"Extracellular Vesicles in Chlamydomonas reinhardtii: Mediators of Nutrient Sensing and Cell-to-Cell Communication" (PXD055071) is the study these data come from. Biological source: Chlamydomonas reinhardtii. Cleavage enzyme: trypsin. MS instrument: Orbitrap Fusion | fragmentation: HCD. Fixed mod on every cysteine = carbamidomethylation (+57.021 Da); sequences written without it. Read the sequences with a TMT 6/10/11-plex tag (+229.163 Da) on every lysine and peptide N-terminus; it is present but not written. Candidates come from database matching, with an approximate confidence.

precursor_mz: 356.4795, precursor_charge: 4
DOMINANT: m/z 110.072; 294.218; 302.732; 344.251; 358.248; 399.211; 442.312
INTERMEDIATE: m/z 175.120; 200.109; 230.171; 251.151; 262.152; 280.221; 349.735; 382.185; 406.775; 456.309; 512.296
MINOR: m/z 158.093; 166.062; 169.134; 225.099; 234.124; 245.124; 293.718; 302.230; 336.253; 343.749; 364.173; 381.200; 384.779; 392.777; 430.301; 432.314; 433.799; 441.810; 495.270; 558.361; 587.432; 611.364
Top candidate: KQPVIHSR (99%)
Mods: only the fixed ones; Chemical formula: C58[13C]8H113N17[15N]2O15; Precursor error: +1.1 ppm; Protein: Ribosomal protein L19 (CHLRE_02g075700v5, A8IA18); Position in protein: 53-60; Measured neutral mass: 1421.889 Da; Residues the ladder does not order: none
Peak labels: 358.248 (b2^2+) | 294.218 (b1^2+) | 399.211 (y3) | 110.072 (imm H) | 262.152 (y2) | 512.296 (y4) | 175.120 (y1) | 456.309 (b4^2+) | 406.775 (b3^2+) | 200.109 (y3^2+) | 230.171 (whole tag) | 382.185 (y3-NH3) | 251.151 (int IH) | 349.735 (b2-NH3^2+) | 225.099 (int HS) | 381.200 (y3-H2O) | 245.124 (y2-NH3) | 587.432 (b1) | 158.093 (y1-NH3) | 611.364 (y5) | 495.270 (y4-NH3)